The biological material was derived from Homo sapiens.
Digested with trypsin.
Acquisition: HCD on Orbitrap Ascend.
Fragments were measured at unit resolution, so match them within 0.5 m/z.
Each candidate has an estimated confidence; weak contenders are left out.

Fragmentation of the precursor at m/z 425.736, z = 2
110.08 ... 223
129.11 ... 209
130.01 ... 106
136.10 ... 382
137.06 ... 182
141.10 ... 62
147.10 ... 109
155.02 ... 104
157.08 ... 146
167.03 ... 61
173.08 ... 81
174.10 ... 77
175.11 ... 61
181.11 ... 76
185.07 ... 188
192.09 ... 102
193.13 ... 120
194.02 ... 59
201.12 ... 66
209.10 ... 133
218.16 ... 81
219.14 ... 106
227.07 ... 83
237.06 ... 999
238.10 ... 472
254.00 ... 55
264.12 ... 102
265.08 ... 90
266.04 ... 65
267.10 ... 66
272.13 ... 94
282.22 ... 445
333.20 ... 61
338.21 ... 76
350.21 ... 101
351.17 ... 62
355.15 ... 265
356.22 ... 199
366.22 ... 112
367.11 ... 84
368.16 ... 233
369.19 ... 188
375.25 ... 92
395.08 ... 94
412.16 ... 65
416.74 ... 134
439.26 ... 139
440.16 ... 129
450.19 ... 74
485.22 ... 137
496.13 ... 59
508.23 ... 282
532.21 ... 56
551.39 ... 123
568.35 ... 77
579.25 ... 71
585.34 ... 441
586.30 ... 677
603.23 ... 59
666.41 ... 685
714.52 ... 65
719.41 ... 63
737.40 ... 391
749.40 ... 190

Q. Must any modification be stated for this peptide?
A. Yes, the peptide bears a heavy SILAC label on R8.

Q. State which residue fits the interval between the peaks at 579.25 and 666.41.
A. The gap equals 87.16 and corresponds to serine (S), which has a residue mass of 87.03.

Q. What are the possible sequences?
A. IASAPEPR[Label:13C(6)15N(4)]
Match probability: 0.99
Alternatives: none in contention

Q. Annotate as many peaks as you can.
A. 282.22 [y2] | 508.23 [y4] | 579.25 [y5] | 666.41 [y6] | 737.40 [y7] | 272.13 [b3] | 264.12 [y2-H2O] | 719.41 [y7-H2O] | 157.08 [a2] | 185.07 [y1 or b2] | 416.74 [parent-H2O 2+]

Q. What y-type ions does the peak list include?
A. y2, y4, y5, y6 and y7.

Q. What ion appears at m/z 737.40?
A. m/z 737.40 is identified as y7, representing the last 7 residues (ASAPEPR), charge 1+.